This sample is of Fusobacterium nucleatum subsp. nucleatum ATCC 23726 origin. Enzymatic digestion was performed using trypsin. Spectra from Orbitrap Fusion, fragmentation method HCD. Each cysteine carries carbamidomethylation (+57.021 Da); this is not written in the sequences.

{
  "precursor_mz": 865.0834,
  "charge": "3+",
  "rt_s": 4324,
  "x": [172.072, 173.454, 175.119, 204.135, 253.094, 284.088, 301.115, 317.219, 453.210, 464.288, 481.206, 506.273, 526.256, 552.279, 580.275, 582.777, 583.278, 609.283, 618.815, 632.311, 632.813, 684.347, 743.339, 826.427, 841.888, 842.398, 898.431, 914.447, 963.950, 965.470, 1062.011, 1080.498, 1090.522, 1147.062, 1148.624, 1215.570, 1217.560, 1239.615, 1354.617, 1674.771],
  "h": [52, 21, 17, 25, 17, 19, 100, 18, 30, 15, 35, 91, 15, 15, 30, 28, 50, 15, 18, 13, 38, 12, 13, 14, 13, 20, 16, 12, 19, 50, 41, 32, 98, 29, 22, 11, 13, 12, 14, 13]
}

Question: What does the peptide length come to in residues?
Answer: Residue count: 24.

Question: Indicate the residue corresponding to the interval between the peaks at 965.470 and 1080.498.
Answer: Between the peaks lies a gap of 115.028, matching aspartate (D), for which the residue mass is 115.027.

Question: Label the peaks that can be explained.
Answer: 175.119 y1 +R | 506.273 y4 +SPF | 965.470 y9 | 1080.498 y10 +D | 1217.560 y11 +H | 609.283 y11²⁺ | 1354.617 y12 +H | 841.888 y15²⁺ +GRD | 898.431 y16²⁺ +L | 963.950 y17²⁺ +M | 1062.011 y19²⁺ +PV | 1090.522 y20²⁺ +G | 1147.062 y21²⁺ +I | 172.072 b2 +NG | 301.115 b3 +E | 1239.615 b12 | 284.088 b3-NH3 | 453.210 b5-H2O | 253.094 internal DH

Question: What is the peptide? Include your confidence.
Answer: NGEIGPVMLGRDHHDVSGTDSPFR (99%)
Likely interfering peptide: IDDHVYVAHNVFIGK/2 at m/z 863.95, with 204.135 y2 | 317.219 y3 | 464.288 y4 | 481.206 b4 | 580.275 b5 | 743.339 b6